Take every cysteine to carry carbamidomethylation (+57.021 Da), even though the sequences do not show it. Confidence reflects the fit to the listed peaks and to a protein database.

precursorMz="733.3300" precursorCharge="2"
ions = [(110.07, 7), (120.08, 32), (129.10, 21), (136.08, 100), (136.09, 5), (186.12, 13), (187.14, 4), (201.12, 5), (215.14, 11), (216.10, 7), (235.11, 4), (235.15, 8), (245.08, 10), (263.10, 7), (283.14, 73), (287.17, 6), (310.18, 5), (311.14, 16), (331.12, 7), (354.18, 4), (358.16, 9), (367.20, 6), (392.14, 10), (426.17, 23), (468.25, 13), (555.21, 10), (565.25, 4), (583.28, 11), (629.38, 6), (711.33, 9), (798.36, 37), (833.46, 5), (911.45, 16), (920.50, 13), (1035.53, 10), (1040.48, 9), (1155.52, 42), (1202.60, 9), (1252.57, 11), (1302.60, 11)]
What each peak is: {"310.18": "y2+", "367.20": "y3+", "468.25": "y4+", "583.28": "y5+", "711.33": "y6+", "798.36": "y7+", "911.45": "y8+", "1040.48": "y9+", "1155.52": "y10+", "1302.60": "y11+", "311.14": "b2+", "426.17": "b3+", "555.21": "b4+", "565.25": "y5-H2O+", "283.14": "a2+", "186.12": "int GK", "201.12": "int IS", "216.10": "int SQ", "245.08": "int DE", "263.10": "int FD", "287.17": "int TGK", "331.12": "int SQD", "358.16": "int DEI", "392.14": "int FDE", "120.08": "Imm-F", "136.08": "Imm-Y"}
Top candidate: YFDEISQDTGKY
ID confidence: very high
Alternatives: -
Chemical formula: C66H92N14O24
Calculated mass: 1464.6409 Da
Bonds covered: 10 of 11
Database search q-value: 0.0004
Peptide ends: one end was not made by the enzyme

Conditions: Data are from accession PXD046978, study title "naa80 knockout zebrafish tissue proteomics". Source organism: Danio rerio. Sample details: material: gut; genotype: wild type. Proteolysis was carried out with trypsin. Spectra were recorded on Orbitrap Exploris 480 using HCD fragmentation.